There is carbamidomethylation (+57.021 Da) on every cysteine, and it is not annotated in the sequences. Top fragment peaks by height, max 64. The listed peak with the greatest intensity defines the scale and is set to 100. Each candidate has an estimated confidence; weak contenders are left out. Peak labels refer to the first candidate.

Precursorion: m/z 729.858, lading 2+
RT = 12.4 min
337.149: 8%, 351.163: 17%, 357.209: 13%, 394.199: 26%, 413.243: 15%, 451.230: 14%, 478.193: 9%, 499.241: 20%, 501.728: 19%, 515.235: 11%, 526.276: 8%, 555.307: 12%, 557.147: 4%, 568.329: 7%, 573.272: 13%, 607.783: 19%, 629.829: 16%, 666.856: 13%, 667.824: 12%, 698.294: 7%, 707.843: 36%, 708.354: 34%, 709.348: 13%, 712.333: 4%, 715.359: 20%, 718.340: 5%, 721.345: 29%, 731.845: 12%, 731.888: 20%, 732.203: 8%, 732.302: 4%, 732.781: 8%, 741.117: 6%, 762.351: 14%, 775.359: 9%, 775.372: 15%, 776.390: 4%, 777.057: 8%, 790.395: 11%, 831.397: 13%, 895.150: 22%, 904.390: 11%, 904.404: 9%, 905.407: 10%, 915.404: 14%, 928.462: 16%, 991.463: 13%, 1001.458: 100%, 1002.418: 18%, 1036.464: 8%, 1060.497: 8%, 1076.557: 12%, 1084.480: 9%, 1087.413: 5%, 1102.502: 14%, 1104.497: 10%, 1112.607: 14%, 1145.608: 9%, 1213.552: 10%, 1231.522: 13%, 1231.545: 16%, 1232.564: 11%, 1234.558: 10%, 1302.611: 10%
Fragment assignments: 718.340 (y6) | 775.372 (y7 +G) | 904.404 (y8 +E) | 1001.458 (y9 +P) | 1102.502 (y10 +T) | 1231.545 (y11 +E) | 357.209 (b3 +KVE) | 555.307 (b5 +TP) | 351.163 (y6-NH3++) | 1084.480 (y10-H2O) | 1213.552 (y11-H2O) | 721.345 (prec-NH3++) | 905.407 (y8 iso1)
Candidate sequences: {"KVETPEGEVMSPR": "90%"}
Modified residues: none
Molecular formula: C61H103N17O22S
Calculated monoisotopic mass: 1457.7184 Da
Matched intensity: 29%
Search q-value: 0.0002
Precursor neutral mass: 1457.701 Da
Order taken from the database: K1-V2, E8-R13

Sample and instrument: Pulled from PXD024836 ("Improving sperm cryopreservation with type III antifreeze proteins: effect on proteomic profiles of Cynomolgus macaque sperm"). Conditions of this sample: organism: Macaca fascicularis; material: sperm. The digesting enzyme was trypsin. Note that the instrument was timsTOF Pro.